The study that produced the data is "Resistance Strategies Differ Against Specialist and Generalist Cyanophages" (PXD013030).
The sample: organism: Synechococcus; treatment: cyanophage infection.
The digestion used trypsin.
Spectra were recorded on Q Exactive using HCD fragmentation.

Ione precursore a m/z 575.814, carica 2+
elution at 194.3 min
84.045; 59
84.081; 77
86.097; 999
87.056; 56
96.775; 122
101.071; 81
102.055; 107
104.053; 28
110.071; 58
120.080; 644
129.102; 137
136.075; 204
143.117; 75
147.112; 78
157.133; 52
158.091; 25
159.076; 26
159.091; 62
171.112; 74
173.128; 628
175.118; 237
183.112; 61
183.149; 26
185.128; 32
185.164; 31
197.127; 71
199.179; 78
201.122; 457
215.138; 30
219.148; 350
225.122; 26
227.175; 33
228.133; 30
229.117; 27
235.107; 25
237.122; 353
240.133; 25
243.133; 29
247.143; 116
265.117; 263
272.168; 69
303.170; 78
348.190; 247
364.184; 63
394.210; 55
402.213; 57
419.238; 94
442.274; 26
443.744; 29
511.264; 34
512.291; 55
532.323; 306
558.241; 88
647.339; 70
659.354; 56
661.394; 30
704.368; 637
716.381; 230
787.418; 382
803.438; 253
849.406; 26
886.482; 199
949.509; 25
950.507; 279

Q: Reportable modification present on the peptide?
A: Yes. Modification entry: deamidation on N6.

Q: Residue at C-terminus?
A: Residue: arginine (R).

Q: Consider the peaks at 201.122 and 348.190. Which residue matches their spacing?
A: The spacing comes out at 147.068. That corresponds to phenylalanine (F), residue mass 147.068.

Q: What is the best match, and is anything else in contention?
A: {"SIFVGN(+0.98)LPFR": "confident"}

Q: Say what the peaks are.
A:
immonium L/I: 86.097
immonium F: 120.080
y1-NH3: 158.091
a2: 173.128
y1: 175.118
b2-H2O: 183.112
b2: 201.122
FV-CO internal: 219.148
N(+0.98)L internal: 229.117
FV internal: 247.143
b3: 348.190
y3-NH3: 402.213
y3: 419.238
y4: 532.323
y6: 704.368
y7: 803.438
y8: 950.507

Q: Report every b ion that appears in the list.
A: b2 and b3.